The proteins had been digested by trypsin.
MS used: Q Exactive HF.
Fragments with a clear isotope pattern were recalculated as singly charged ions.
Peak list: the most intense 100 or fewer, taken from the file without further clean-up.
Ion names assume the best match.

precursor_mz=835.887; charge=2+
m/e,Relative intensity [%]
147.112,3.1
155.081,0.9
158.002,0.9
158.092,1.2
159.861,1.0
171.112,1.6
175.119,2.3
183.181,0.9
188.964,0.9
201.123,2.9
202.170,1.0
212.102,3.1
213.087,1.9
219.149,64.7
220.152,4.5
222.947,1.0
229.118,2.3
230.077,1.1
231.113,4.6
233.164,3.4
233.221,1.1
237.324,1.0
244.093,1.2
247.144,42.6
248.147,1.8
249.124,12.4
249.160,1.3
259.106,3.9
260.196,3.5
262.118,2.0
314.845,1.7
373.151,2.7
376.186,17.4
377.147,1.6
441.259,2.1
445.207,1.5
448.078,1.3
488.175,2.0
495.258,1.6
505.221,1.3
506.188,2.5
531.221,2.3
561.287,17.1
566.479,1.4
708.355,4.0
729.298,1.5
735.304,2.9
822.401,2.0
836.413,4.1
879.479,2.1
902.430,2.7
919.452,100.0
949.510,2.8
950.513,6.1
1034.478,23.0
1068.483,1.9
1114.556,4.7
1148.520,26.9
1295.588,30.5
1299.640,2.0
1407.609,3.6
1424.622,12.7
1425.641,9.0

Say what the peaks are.
  147.112 y1
  201.123 int VE-CO
  212.102 int PN
  213.087 int DP
  219.149 a2
  220.152 a2 13C
  229.118 int VE
  230.077 int ND
  247.144 b2
  248.147 b2 13C
  260.196 y2
  262.118 int FN
  376.186 b3
  377.147 int FND
  506.188 int EFND
  531.221 int PNFGD
  561.287 y5
  708.355 y6
  735.304 b6-NH3
  822.401 y7
  902.430 y8-NH3
  919.452 y8
  1034.478 y9
  1148.520 y10
  1295.588 y11
  1407.609 y12-NH3
  1424.622 y12

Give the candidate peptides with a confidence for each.
FVEFNDPNFGDELK (99%)

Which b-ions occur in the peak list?
b2 and b3.

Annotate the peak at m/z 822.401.
m/z 822.401 is assigned as y7, that is, the last 7 residues (NFGDELK), charge 1+.

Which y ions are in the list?
y1, y2, y5, y6, y7, y8, y9, y10, y11 and y12.